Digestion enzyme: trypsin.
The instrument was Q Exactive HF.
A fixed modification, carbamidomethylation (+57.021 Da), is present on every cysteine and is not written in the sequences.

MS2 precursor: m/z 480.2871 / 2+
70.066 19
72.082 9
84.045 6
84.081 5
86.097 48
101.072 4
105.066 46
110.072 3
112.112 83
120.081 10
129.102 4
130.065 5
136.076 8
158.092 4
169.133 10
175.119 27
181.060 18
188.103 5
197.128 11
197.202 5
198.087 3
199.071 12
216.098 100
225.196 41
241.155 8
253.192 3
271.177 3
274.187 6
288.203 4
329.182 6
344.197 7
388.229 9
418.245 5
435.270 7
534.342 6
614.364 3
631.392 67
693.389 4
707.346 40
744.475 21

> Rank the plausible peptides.
SQLPVFLR
Est. probability: 99%

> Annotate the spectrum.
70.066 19 immonium P
72.082 9 immonium V
84.045 6 immonium Q-NH3
84.081 5 unassigned
86.097 48 immonium L/I
101.072 4 immonium Q
105.066 46 unassigned
110.072 3 unassigned
112.112 83 unassigned
120.081 10 immonium F
129.102 4 unassigned
130.065 5 unassigned
136.076 8 unassigned
158.092 4 y1-NH3
169.133 10 internal-PV-CO
175.119 27 y1
181.060 18 unassigned
188.103 5 a2
197.128 11 internal-PV
197.202 5 unassigned
198.087 3 b2-H2O
199.071 12 b2-NH3
216.098 100 b2
225.196 41 unassigned
241.155 8 unassigned
253.192 3 unassigned
271.177 3 y2-NH3
274.187 6 unassigned
288.203 4 y2
329.182 6 b3
344.197 7 internal-PVF
388.229 9 unassigned
418.245 5 y3-NH3
435.270 7 y3
534.342 6 y4
614.364 3 y5-NH3
631.392 67 y5
693.389 4 unassigned
707.346 40 unassigned
744.475 21 y6

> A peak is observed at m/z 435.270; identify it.
m/z 435.270, ion y3, the last 3 residues (FLR), charge 1+.

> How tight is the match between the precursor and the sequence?
Calculation gives m/z 480.2873, hence an error of -0.4 ppm.

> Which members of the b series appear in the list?
b2 and b3.

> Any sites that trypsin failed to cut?
No.